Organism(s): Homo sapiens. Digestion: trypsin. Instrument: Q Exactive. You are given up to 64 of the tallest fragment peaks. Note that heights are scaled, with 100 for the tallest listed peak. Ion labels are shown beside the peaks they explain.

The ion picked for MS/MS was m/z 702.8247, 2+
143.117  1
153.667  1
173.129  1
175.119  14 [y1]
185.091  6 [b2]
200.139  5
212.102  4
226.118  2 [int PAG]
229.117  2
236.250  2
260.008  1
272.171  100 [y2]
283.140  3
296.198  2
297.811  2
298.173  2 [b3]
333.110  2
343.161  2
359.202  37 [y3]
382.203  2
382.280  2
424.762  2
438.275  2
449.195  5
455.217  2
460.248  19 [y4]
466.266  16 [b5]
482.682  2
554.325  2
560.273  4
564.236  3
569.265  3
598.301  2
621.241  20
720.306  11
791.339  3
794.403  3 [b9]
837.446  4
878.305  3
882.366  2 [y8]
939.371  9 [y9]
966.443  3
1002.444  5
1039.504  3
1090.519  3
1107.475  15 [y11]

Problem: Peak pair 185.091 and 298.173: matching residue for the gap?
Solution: It works out to 113.082, which fits leucine or isoleucine (L/I) (residue mass 113.084).

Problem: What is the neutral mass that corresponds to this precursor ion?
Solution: Mass (neutral) 1403.635 Da, computed as (m/z − 1.00728) × 2.

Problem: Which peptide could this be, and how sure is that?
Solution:
1) SPLPAGPSSC(triox)TSPR (fairly high, 85%)
2) something unlisted (very low, 15%)

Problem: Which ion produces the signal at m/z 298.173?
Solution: m/z 298.173 corresponds to b3, i.e. the first 3 residues (SPL), charge 1+.

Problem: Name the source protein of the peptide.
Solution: Isoform 2 of Synaptopodin (SYNPO, Q8N3V7-2), residues 826 to 839.